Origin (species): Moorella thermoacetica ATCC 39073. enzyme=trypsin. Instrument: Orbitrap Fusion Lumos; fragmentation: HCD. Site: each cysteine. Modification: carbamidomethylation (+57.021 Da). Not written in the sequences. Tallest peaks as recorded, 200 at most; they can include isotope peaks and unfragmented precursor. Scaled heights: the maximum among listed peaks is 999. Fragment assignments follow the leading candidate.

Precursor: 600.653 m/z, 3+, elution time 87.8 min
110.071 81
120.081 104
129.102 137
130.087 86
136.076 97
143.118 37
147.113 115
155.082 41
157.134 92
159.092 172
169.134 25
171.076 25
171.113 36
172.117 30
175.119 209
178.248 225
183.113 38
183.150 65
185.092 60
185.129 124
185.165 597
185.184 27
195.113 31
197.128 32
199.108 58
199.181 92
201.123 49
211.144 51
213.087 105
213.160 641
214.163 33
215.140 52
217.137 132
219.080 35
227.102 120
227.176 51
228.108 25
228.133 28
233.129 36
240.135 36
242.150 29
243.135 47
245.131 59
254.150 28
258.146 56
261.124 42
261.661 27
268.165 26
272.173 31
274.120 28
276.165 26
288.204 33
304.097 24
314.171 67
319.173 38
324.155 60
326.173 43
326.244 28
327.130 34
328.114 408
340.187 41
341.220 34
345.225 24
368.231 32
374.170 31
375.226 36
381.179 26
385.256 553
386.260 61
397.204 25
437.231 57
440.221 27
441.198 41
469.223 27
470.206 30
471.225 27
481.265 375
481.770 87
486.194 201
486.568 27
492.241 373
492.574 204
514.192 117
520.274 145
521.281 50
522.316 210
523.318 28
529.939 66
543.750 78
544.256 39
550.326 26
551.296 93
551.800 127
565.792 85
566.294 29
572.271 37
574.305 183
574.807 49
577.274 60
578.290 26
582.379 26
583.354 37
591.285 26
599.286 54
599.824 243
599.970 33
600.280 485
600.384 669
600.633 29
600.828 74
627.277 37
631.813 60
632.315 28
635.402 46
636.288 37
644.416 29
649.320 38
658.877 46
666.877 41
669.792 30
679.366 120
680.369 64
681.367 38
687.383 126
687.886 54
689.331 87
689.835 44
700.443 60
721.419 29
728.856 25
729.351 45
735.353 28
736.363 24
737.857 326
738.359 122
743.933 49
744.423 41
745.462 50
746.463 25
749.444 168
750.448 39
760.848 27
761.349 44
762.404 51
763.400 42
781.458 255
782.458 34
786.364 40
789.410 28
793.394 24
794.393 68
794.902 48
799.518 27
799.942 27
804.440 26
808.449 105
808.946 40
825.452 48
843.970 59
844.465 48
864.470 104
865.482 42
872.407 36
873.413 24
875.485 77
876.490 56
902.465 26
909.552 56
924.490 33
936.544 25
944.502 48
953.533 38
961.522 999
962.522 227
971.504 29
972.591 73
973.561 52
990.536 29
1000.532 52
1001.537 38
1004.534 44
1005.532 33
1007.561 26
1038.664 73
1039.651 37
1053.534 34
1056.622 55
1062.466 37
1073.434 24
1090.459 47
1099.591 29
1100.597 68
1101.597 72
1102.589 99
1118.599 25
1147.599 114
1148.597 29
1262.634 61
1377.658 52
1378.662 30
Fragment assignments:
- 175.119: y1 +R
- 288.204: y2 +L
- 385.256: y3 +P
- 522.316: y4 +H
- 261.661: y4²⁺
- 635.402: y5 +L
- 749.444: y6 +N
- 375.226: y6²⁺
- 864.470: y7 +D
- 961.522: y8 +P
- 481.265: y8²⁺
- 1147.599: y9 +W
- 574.305: y9²⁺
- 1262.634: y10 +D
- 631.813: y10²⁺
- 1377.658: y11 +D
- 689.331: y11²⁺
- 737.857: y12²⁺ +P
- 492.241: y12³⁺
- 794.393: y13²⁺ +L
- 529.939: y13³⁺
- 213.160: b2 +LV
- 326.244: b3 +L
- 368.231: y3-NH3
- 944.502: y8-NH3
- 565.792: y9-NH3²⁺
- 728.856: y12-H2O²⁺
- 729.351: y12-NH3²⁺
- 185.165: a2
- 183.150: internal-LP-CO
- 185.092: internal-PD-CO
- 211.144: internal-LP
- 213.087: internal-PD
- 228.133: internal-NL
- 326.173: internal-LPD
- 327.130: internal-PDN
- 328.114: internal-PDD
- 441.198: internal-LPDD
- 514.192: internal-PDDW
- 577.274: internal-PDNLH
- 110.071: immonium H
- 159.092: immonium W
- 214.163: b2 13C
- 386.260: y3 13C
- 481.770: y8²⁺ 13C
- 492.574: y12³⁺ 13C
- 523.318: y4 13C
- 566.294: y9-NH3²⁺ 13C
- 574.807: y9²⁺ 13C
- 632.315: y10²⁺ 13C
- 689.835: y11²⁺ 13C
- 738.359: y12²⁺ 13C
- 750.448: y6 13C
- 794.902: y13²⁺ 13C
- 962.522: y8 13C
- 1148.597: y9 13C
- 1378.662: y11 13C
Top candidate: LVLPDDWPDNLHPLR - almost certain
Formula: C83H126N22O23
Explained intensity: 48%
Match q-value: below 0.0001
Measured neutral mass: 1798.937 Da